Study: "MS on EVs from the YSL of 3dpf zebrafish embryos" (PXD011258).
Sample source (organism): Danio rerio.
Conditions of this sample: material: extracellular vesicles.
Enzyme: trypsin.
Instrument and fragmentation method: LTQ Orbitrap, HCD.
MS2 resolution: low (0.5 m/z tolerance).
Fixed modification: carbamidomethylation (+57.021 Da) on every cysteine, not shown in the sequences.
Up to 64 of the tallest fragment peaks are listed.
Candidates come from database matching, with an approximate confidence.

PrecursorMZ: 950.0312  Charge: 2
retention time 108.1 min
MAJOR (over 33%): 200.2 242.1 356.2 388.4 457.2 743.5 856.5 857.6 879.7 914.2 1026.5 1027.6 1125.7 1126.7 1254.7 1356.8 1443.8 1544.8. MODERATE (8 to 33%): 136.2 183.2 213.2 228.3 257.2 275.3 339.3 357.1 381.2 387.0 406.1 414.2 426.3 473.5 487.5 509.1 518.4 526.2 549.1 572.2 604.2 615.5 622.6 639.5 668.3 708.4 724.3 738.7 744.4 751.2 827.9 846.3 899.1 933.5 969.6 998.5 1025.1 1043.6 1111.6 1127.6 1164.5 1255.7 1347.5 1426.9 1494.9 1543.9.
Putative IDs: {"NLQTSTEVGLIQQVLQK": 0.99}
Monoisotopic mass: 1898.0473 Da
Error: +0.3 ppm
Explained intensity: 41%
Cleavages seen: 13 of 16
Source protein: Neurobeachin (nbeaa, E7EZD1)
Residues: 146-162
Neutral mass: 1898.048 Da
Interpreted peaks:
a2: 200.2
b2: 228.3
y2-H2O: 257.2
y2: 275.3
b3: 356.2
y3: 388.4
b4: 457.2
y4: 487.5
b5-H2O: 526.2
y5: 615.5
y6: 743.5
y6 13C: 744.4
y7: 856.5
y8: 969.6
y9: 1026.5
b10: 1043.6
y10: 1125.7
y10 13C: 1126.7
y11: 1254.7
y11 13C: 1255.7
b14-NH3: 1494.9
y14: 1543.9